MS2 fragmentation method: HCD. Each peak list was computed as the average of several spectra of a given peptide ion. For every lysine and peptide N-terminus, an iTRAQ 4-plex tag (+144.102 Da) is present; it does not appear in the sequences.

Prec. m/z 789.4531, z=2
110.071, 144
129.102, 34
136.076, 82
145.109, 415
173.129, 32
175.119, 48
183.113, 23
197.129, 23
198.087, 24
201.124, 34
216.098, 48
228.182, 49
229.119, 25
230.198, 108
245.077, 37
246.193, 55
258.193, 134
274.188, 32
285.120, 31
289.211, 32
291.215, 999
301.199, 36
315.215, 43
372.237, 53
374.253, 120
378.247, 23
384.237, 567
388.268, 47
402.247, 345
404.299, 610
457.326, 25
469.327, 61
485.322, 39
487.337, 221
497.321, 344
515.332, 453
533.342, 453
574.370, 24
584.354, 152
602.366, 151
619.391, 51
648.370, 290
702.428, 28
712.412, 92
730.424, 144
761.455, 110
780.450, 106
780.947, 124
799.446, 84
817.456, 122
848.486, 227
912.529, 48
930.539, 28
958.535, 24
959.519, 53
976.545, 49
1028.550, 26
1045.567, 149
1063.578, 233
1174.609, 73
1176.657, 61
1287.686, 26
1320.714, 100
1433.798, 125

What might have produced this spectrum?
{"LGSISQSIDEIK": "99%"}

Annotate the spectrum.
145.109	cleaved tag
173.129	internal-SI-CO
183.113	internal-SI-H2O
198.087	internal-SQ-H2O
201.124	internal-SI
216.098	internal-SQ
229.119	internal-ID
230.198	a1
245.077	internal-DE
258.193	b1
274.188	y1-NH3
291.215	y1
315.215	b2
374.253	a3
384.237	b3-H2O
402.247	b3
404.299	y2
487.337	a4
497.321	b4-H2O
515.332	b4
533.342	y3
574.370	a5
584.354	b5-H2O
602.366	b5
648.370	y4
702.428	a6
712.412	b6-H2O
730.424	b6
761.455	y5
780.450	parent-H2O^2
780.947	parent-NH3^2
799.446	b7-H2O
817.456	b7
848.486	y6
912.529	b8-H2O
930.539	b8
958.535	y7-H2O
959.519	y7-NH3
976.545	y7
1045.567	b9
1063.578	y8
1174.609	b10
1176.657	y9
1287.686	b11
1320.714	y11

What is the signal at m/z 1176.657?
m/z 1176.657 is assigned as y9, that is, the last 9 residues (ISQSIDEIK), charge 1+.